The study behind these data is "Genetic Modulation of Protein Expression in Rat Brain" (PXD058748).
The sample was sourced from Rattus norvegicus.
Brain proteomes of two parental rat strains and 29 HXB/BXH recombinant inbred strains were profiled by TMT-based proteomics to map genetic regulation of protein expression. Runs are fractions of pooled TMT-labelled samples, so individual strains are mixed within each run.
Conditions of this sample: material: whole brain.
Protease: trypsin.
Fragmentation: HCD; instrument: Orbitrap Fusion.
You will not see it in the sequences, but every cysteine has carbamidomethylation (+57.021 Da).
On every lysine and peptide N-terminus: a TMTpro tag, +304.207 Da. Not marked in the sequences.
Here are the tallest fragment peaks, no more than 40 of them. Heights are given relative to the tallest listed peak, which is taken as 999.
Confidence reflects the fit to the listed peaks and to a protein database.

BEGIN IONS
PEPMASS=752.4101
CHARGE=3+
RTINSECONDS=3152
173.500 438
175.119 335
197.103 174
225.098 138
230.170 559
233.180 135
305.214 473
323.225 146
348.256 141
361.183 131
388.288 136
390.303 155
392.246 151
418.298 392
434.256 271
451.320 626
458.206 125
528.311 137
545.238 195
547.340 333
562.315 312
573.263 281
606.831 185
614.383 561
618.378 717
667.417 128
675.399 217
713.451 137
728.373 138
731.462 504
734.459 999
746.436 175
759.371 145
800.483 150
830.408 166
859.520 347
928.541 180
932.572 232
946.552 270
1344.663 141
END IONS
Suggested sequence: IEALQSHENESVYK (very high, 99%)
PTMs: only the fixed ones
Mass error: -0.3 ppm
Explained intensity: 49%
Bond coverage: 11 of 13
Interpreted peaks: internal SH-CO = 197.103 | internal SH = 225.098 | whole tag = 305.214 | a1 = 390.303 | b1 = 418.298 | y1 = 451.320 | b2 = 547.340 | b8^2 = 606.831 | y2 = 614.383 | b3 = 618.378 | y3 = 713.451 | b10^2 = 728.373 | b4 = 731.462 | y4 = 800.483 | b5 = 859.520 | b6-H2O = 928.541 | b6 = 946.552